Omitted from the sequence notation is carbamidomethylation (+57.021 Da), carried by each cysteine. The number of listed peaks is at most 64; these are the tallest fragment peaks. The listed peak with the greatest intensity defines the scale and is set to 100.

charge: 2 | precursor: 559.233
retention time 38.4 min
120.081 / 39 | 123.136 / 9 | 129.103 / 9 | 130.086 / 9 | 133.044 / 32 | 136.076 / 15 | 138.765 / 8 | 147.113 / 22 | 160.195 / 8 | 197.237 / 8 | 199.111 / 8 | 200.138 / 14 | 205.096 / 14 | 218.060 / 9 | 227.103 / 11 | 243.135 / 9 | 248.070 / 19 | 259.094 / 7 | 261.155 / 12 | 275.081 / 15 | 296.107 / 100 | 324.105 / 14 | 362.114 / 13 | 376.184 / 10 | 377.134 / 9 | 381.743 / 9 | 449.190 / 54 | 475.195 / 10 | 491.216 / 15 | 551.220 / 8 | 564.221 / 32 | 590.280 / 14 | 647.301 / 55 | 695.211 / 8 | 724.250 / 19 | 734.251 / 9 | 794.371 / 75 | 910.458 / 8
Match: CYFGVDDGGK, probability 0.99
From protein: DNA, SC003 (AO090003001095, Q2UJS5) | Position in protein: 93-102 | Taxon: Aspergillus oryzae | Order taken from the database: C1-Y2
Assignments:
- immonium F, 120.081
- y1-H2O, 129.103
- y1-NH3, 130.086
- a1, 133.044
- immonium Y, 136.076
- y1, 147.113
- int FG, 205.096
- y3, 261.155
- a2, 296.107
- b2, 324.105
- y4, 376.184
- y5, 491.216
- y6, 590.280
- y7, 647.301
- y8, 794.371

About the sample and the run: The study covers Lathyrus oleraceus and Aspergillus oryzae RIB40. Recorded for this sample: material: aqueous extract of colonized pea; time: 7 days; medium: whole yellow pea (solid-state fermentation). The peptides come from proteins digested with trypsin. These spectra were measured on Orbitrap Exploris 480.